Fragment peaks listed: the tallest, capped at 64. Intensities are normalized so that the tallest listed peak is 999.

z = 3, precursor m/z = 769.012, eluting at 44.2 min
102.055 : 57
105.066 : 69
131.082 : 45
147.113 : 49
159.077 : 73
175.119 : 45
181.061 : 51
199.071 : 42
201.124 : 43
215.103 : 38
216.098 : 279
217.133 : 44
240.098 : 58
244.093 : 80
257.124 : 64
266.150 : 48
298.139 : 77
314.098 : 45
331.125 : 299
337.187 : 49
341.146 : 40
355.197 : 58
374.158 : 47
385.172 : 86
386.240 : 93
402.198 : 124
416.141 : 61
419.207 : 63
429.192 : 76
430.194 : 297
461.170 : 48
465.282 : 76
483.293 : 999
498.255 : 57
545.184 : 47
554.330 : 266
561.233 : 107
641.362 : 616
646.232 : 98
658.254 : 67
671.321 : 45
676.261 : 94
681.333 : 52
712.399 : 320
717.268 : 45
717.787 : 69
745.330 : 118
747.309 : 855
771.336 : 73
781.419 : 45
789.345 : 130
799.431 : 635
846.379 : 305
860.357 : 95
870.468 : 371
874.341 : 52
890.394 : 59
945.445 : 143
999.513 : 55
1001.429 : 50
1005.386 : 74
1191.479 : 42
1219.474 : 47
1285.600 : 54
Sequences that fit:
- SQDVMDLTEGDNEASASAPPAAK with an M+1 precursor | 90%
Calculated monoisotopic mass: 2303.0223 Da; Precursor neutral mass: 2304.014 Da (M+1 peak); Residues whose order the peaks leave open: S1-Q2, G10-D11, P20-A22
Interpreted peaks: 483.293 = y5 | 799.431 = y9 | 641.362 = y7 | 870.468 = y10 | 712.399 = y8 | 331.125 = b3 | 430.194 = b4 | 216.098 = b2 | 554.330 = y6 | 789.345 = b7 | 402.198 = a4 | 561.233 = b5 | 676.261 = b6 | 386.240 = y4 | 244.093 = internal QD | 159.077 = internal AS | 771.336 = b7-H2O | 658.254 = b6-H2O | 416.141 = internal EGDN | 890.394 = b8 | 102.055 = imm(E) | 999.513 = y11 | 1285.600 = y14 | 1001.429 = b9-H2O | 337.187 = internal APPA | 147.113 = y1 | 461.170 = internal DVMD | 266.150 = internal APP | 131.082 = internal AS-CO | 314.098 = b3-NH3 | 781.419 = y9-H2O | 201.124 = y2-NH3 | 1191.479 = b11 | 199.071 = b2-NH3 | 215.103 = internal DV

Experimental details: The sample under study is from Homo sapiens. Sample conditions: strain: U2OS; material: cells; method: Q Exactive HF; fraction: F1. The protein sample was treated with trypsin for digestion. The technique used to fragment the peptides was HCD.